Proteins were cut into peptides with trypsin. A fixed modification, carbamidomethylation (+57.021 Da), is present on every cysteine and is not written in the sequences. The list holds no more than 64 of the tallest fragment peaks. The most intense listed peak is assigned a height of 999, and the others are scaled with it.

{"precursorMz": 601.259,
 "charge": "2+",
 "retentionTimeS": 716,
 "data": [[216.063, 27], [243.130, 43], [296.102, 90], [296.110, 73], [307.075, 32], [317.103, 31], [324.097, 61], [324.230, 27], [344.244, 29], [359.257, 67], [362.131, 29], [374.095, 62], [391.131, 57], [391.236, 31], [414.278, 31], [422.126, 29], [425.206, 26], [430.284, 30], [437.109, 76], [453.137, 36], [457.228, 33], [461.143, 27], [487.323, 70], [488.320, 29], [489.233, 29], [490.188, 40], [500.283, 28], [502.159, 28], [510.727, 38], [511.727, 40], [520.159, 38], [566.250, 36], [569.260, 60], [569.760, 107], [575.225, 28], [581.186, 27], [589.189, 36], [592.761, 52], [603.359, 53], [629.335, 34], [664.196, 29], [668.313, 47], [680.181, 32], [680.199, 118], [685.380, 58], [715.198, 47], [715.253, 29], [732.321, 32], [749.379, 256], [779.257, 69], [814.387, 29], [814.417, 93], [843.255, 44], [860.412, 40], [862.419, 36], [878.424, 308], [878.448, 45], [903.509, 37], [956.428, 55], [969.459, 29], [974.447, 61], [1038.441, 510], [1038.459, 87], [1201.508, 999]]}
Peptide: YCEM[+15.9949]DGAVIK [99%]
PTMs: oxidation on M4; Chemical formula: C50H80N12O18S2; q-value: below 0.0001; Precursor neutral mass: 1200.503 Da; Residues the ladder does not order: M4-D5, G6-A7, V8-K10
Peak assignments: 296.102: a2 | 324.097: b2 | 359.257: y3 | 437.109: internal CEM[+15.9949] | 453.137: b3 | 487.323: y5 | 510.727: y9-H2O²⁺ | 569.260: precursor-CH4SO²⁺ | 685.380: y7-CH4SO | 715.198: b5 | 749.379: y7 | 779.257: b7-CH4SO | 814.417: y8-CH4SO | 843.255: b7 | 860.412: y8-H2O | 878.424: y8 | 974.447: y9-CH4SO | 1038.459: y9 | 1201.508: precursor